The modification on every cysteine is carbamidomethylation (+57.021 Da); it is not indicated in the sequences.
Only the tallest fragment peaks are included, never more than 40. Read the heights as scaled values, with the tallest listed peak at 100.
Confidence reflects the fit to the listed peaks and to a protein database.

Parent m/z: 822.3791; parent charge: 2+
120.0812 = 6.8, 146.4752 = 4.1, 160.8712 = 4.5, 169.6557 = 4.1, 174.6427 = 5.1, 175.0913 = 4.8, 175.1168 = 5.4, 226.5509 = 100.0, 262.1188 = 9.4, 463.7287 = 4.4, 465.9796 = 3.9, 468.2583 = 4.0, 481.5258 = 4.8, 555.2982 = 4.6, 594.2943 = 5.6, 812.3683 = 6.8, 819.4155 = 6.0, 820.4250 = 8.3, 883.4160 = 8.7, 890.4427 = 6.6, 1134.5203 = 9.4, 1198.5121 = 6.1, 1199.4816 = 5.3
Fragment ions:
  175.1168 y1 +R
  594.2943 y5
  812.3683 y7 +AM(+15.99)
  883.4160 y8 +A
  1198.5121 y11 +DEA
  262.1188 b3 +FGG
  890.4427 y9-CH4SO
  1134.5203 y11-CH4SO
  120.0812 F immonium
Sequences that fit:
1. FGGALDEAAAM(+15.99)FSNAR, strong, 90%
Monoisotopic mass: 1642.7410 Da; Intensity explained: 28%; Cleavages seen: 6 of 15

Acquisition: The sample is from Fomitopsis pinicola. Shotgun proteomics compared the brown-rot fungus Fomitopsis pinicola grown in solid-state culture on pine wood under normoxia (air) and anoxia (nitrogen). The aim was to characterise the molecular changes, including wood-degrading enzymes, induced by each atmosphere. The protease used was trypsin. Acquisition was done on Orbitrap Exploris 480.